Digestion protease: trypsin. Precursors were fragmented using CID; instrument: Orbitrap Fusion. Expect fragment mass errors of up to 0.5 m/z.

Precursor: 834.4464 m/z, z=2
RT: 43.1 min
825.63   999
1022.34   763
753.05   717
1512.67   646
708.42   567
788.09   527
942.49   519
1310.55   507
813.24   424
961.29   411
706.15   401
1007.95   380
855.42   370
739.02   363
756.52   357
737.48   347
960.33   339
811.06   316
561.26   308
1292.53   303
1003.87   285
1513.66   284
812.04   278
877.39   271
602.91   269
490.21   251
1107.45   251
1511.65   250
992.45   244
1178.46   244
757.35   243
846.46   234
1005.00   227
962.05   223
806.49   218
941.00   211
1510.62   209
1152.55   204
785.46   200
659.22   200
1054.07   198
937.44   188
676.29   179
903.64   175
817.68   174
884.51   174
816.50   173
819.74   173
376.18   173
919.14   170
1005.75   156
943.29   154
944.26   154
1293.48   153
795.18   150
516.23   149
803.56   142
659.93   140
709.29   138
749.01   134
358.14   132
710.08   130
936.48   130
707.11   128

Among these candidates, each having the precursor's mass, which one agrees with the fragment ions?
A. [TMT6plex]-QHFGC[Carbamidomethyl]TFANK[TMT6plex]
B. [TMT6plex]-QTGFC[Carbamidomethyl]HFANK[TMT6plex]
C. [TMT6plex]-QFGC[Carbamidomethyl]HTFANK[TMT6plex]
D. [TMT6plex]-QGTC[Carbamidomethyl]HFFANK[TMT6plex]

(D)
b and y ion matches: 10 for A, 13 for B, 10 for C and 16 for D.

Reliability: 90%
Peak identities:
  358.14 b1
  376.18 y1
  490.21 y2
  516.23 b3
  561.26 y3
  659.22 b4-NH3
  676.29 b4
  708.42 y4
  709.29 y4 isotope
  813.24 b5
  825.63 precursor-H2O++
  855.42 y5
  960.33 b6
  992.45 y6
  1107.45 b7
  1152.55 y7
  1178.46 b8
  1292.53 b9
  1293.48 b9 isotope
  1310.55 y9